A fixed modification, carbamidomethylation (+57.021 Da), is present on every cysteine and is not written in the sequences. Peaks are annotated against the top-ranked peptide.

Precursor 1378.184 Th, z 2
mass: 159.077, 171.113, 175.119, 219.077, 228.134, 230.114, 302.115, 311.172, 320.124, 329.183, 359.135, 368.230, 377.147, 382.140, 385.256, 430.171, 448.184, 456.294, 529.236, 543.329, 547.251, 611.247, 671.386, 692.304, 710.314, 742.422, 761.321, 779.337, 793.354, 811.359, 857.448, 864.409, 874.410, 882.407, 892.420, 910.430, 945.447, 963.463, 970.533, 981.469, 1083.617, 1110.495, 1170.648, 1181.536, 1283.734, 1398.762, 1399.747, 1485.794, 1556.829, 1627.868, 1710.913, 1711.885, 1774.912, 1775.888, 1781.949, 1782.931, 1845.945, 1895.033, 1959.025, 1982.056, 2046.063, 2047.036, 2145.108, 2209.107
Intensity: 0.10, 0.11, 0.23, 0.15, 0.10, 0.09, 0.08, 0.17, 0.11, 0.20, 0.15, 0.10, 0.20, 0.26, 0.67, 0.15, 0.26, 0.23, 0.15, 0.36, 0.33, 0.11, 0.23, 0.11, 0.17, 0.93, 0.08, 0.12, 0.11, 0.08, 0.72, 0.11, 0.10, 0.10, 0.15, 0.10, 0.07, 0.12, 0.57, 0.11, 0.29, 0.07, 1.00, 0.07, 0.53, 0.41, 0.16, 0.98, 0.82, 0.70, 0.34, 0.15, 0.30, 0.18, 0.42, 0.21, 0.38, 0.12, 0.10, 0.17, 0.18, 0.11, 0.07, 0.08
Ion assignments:
- y1 +R, 175.119
- y3 +PL, 385.256
- y4 +A, 456.294
- y5 +S, 543.329
- y6 +Q, 671.386
- y7 +A, 742.422
- y8 +D, 857.448
- y9 +L, 970.533
- y10 +L, 1083.617
- y11 +S, 1170.648
- y12 +I, 1283.734
- y13 +D, 1398.762
- y14 +S, 1485.794
- y15 +A, 1556.829
- y16 +A, 1627.868
- y17 +M[Oxidation], 1774.912
- y18 +A, 1845.945
- y19 +L, 1959.025
- y20 +S, 2046.063
- y21 +Y, 2209.107
- b2 +VA, 171.113
- b3 +G, 228.134
- b4 +T, 329.183
- b5 +W[Dioxidation], 547.251
- b6 +Y, 710.314
- b8 +SL, 910.430
- b9 +A, 981.469
- y3-NH3, 368.230
- y17-CH4SO, 1710.913
- y18-CH4SO, 1781.949
- y19-CH4SO, 1895.033
- y20-CH4SO, 1982.056
- b4-H2O, 311.172
- b5-H2O, 529.236
- b6-H2O, 692.304
- b7-H2O, 779.337
- b8-H2O, 892.420
- b9-H2O, 963.463
- b10-H2O, 1110.495
- b11-H2O, 1181.536
- int(GT), 159.077
- int(AGT), 230.114
- int(TW[Dioxidation]-H2O), 302.115
- int(TW[Dioxidation]), 320.124
- int(GTW[Dioxidation]-H2O), 359.135
- int(GTW[Dioxidation]), 377.147
- int(W[Dioxidation]Y), 382.140
- int(AGTW[Dioxidation]), 448.184
Possible sequences:
1. VAGTW[Dioxidation]YSLAM[Oxidation]AASDISLLDAQSAPLR (confidence 0.90)
PTMs: dioxidation on W5 and oxidation on M10 | Formula: C120H191N31O41S | Calculated mass: 2754.3534 Da | Bond coverage: 23 of 25 | Organism: Bos taurus | Neutral mass: 2754.353 Da

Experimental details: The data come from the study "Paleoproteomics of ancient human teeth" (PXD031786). Biological source: Homo sapiens. Conditions of this sample: material: ancient tooth. The proteins underwent trypsin digestion. Mass spectrometer: Orbitrap Exploris 480.